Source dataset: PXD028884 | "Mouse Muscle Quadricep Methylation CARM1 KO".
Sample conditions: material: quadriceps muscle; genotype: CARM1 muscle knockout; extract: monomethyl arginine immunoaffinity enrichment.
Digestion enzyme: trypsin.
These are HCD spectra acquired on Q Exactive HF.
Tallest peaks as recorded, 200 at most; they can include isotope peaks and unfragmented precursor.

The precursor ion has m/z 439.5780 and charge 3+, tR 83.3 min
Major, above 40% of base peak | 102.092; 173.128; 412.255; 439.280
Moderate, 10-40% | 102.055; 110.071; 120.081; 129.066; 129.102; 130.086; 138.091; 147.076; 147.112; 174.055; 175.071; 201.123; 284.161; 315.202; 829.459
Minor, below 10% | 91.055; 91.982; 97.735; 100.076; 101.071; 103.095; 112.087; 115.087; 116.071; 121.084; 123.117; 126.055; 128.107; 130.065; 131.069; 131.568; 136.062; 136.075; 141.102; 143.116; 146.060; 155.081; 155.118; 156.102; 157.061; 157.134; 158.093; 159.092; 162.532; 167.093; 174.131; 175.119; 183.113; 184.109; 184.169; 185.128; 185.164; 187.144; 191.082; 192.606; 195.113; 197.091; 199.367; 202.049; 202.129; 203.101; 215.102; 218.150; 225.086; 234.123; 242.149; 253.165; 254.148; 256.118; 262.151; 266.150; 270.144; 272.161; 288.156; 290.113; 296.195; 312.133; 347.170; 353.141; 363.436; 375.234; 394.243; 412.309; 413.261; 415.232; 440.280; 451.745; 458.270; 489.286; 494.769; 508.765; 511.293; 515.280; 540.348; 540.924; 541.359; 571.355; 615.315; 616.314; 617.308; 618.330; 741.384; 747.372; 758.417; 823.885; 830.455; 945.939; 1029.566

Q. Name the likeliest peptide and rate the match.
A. SSISLAW[Dioxidation]KPPAK
Match confidence: 0.90

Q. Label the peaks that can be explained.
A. 412.255 y4, 129.102 y1-H2O, 147.076 a2, 201.123 y2-NH3, 315.202 y3, 829.459 y7, 147.112 y1, 175.071 b2, 130.086 y1-NH3, 394.243 y4-H2O, 413.261 y4 13C, 270.144 b3-H2O, 540.348 y5, 266.150 PPA internal, 218.150 y2, 741.384 y6-NH3, 288.156 b3, 415.232 y7²⁺, 157.061 b2-H2O, 758.417 y6, 254.148 SLA-H2O internal, 159.092 W immonium, 1029.566 y9, 272.161 SLA internal, 202.129 y2-NH3 13C

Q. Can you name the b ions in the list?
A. b2 and b3.